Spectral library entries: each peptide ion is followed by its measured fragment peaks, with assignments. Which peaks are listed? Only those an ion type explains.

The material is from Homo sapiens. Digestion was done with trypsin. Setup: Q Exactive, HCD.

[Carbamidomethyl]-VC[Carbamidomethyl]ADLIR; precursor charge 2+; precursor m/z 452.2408
112.087, 14 [imm. R-17]; 129.102, 1000 [a1]; 133.043, 53 [imm. C(cam)];
158.093, 25 [y1-17]; 175.119, 162 [y1]; 201.124, 21 [int(DL-28)];
204.080, 16 [int(C[Carbamidomethyl]A-28)]; 229.119, 14 [int(DL)]; 232.075, 12 [int(C[Carbamidomethyl]A)];
271.176, 23 [y2-17]; 288.203, 39 [y2]; 289.132, 35 [a2];
300.157, 18 [int(ADL)]; 317.128, 23 [b2]; 347.102, 35 [int(C[Carbamidomethyl]AD)];
401.287, 121 [y3]; 460.186, 17 [int(C[Carbamidomethyl]ADL)]; 516.315, 66 [y4];
587.352, 234 [y5]; 730.357, 15 [y6-17]; 747.383, 269 [y6]
Confidence: 0.90

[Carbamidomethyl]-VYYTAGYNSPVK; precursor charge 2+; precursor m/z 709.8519
129.102, 1000 [a1]; 130.086, 53 [y1-17]; 136.076, 344 [imm. Y];
147.113, 100 [y1]; 155.082, 98 [int(TA-18)]; 173.092, 145 [int(TA)];
197.129, 45 [int(PV)]; 292.166, 602 [a2]; 320.163, 165 [b2];
327.131, 78 [int(YY)]; 343.234, 83 [y3]; 430.266, 57 [y4];
544.306, 39 [y5]; 764.394, 86 [y7]; 835.435, 76 [y8];
936.477, 122 [y9]; 1099.541, 237 [y10]; 1262.607, 68 [y11]
Confidence: 0.85